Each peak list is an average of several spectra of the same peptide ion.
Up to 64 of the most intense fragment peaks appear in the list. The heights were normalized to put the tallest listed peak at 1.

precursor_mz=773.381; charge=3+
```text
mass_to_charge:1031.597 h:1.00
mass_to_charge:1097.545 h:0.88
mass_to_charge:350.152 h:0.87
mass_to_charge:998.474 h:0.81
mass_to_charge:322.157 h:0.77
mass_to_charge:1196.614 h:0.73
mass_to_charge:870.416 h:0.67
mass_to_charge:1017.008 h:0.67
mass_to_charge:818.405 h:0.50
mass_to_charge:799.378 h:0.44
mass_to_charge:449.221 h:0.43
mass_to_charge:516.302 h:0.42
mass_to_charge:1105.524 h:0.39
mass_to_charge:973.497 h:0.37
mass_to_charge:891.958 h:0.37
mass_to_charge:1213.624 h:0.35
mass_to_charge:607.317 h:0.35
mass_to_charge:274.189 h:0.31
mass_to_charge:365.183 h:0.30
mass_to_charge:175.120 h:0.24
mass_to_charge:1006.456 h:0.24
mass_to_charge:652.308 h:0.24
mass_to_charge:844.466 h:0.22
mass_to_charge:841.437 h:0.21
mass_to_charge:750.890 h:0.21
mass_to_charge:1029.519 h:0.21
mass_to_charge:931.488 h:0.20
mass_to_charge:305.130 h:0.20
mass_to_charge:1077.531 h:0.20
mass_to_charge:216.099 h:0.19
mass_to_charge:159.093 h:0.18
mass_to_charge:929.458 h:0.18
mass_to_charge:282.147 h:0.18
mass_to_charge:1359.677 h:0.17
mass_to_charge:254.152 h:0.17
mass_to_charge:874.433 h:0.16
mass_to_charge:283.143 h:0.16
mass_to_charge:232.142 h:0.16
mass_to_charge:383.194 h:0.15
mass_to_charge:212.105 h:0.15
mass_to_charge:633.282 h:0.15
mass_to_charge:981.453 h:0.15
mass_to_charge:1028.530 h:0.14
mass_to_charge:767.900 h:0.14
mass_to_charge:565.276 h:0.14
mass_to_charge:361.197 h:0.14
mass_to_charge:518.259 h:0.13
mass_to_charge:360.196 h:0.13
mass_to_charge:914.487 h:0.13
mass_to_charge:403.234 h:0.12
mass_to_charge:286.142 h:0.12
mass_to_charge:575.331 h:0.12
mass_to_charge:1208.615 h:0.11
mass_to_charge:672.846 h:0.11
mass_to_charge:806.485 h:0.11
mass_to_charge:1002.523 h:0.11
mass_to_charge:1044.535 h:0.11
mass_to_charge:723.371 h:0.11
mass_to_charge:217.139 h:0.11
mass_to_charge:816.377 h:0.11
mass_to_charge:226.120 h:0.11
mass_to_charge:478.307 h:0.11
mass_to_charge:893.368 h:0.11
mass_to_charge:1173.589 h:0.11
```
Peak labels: y7+ 818.405, b10+ 1105.524, y11+ 1213.624, y11++ 607.317, y2+ 274.189, y1+ 175.120, b9+ 1006.456, y8+ 931.488, a10+ 1077.531, internal PNA 283.143, y5+ 633.282, y4+ 518.259, y3+ 403.234, y9+ 1002.523, b8+ 893.368
Peptide: DGISYTFSIVPNALGKDDEVR with a sodium ion in place of a proton (+21.982 Da) (unlocalised), 99%
Source protein: Formate acetyltransferase 1 (pflB, P09373) | Species: Escherichia coli

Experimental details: Source species: Escherichia coli. Dissociation method: HCD.